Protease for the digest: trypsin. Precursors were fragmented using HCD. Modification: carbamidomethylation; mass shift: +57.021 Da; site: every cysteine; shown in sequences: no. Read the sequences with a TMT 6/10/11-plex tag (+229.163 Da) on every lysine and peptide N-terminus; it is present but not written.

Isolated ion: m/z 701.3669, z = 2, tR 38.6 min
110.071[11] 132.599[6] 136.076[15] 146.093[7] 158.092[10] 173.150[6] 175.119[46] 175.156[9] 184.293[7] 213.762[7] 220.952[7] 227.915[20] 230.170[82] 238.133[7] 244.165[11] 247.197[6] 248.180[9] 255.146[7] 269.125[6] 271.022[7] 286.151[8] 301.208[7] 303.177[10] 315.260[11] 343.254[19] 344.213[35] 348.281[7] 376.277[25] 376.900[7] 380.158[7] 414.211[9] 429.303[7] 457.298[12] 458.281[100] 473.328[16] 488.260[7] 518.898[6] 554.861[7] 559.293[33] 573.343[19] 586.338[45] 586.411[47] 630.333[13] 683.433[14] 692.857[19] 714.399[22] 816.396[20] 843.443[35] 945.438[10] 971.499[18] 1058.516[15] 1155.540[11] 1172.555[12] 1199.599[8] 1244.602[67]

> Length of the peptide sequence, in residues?
Number of residues: 9.

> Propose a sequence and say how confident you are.
NLEQEQQQR
Match confidence: 0.99

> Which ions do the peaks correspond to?
230.170	whole tag
175.119	y1+
586.338	b3+
344.213	b1+
843.443	b5+
559.293	y4+
714.399	b4+
816.396	y6+
692.857	prec-NH3++
971.499	b6+
1058.516	y8+
457.298	b2+
158.092	y1-NH3+
945.438	y7+
303.177	y2+
414.211	y3-NH3+
286.151	y2-NH3+
429.303	a2+

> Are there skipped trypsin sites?
No missed sites.